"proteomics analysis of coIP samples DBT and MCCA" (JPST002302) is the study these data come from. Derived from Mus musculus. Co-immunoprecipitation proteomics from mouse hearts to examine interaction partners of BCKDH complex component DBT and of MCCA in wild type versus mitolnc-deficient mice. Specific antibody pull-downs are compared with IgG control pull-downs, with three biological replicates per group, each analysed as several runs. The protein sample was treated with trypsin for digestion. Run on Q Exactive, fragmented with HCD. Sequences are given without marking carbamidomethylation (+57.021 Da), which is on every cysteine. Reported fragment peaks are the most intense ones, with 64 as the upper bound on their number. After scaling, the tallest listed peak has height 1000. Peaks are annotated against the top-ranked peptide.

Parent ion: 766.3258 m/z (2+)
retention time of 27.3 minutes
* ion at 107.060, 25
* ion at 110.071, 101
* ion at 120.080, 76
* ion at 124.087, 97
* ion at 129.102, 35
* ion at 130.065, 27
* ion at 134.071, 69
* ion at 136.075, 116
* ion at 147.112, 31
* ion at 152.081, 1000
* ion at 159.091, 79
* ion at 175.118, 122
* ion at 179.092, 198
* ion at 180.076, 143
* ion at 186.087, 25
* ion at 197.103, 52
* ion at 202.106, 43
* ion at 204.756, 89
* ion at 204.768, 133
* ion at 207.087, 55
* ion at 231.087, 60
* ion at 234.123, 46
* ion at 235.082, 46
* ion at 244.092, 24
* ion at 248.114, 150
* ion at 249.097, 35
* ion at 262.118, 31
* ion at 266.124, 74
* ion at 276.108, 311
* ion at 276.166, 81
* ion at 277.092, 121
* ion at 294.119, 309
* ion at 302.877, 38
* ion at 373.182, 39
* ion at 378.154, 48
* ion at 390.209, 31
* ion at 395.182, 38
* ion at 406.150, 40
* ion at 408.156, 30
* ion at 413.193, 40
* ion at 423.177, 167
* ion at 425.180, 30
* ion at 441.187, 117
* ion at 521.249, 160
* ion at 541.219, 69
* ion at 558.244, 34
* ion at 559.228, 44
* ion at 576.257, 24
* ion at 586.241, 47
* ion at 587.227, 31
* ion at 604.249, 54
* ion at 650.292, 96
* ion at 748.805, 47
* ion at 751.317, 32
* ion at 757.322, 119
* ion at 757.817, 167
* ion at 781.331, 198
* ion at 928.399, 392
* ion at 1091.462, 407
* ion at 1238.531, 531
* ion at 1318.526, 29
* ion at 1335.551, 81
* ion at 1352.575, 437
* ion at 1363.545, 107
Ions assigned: 175.118 (y(1) +R) | 276.166 (y(2) +T) | 390.209 (y(3) +N) | 521.249 (y(4) +M) | 650.292 (y(5) +E) | 781.331 (y(6) +M) | 928.399 (y(7) +F) | 1091.462 (y(8) +Y) | 1238.531 (y(9) +F) | 1352.575 (y(10) +N) | 180.076 (b(1) +(ac)-H) | 294.119 (b(2) +N) | 441.187 (b(3) +F) | 604.249 (b(4) +Y) | 751.317 (b(5) +F) | 373.182 (y(3)-NH3) | 1335.551 (y(10)-NH3) | 276.108 (b(2)-H2O) | 277.092 (b(2)-NH3) | 423.177 (b(3)-H2O) | 586.241 (b(4)-H2O) | 587.227 (b(4)-NH3) | 152.081 (a(1)) | 266.124 (a(2)) | 413.193 (a(3)) | 576.257 (a(4)) | 757.322 (parent-H2O++) | 757.817 (parent-NH3++) | 234.123 (int NF-CO) | 262.118 (int NF) | 408.156 (int FME) | 425.180 (int NFY) | 110.071 (immonium H) | 120.080 (immonium F) | 136.075 (immonium Y)
Peptide: (ac)-HNFYFMEMNTR - 90%
Modifications: acetylation on the N-terminus
Calculated mass: 1530.6384 Da
Explained intensity: 77%
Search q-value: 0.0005
Protein match: Methylcrotonoyl-CoA carboxylase subunit alpha, mitochondrial (Mccc1, Q99MR8)
Species: Mus musculus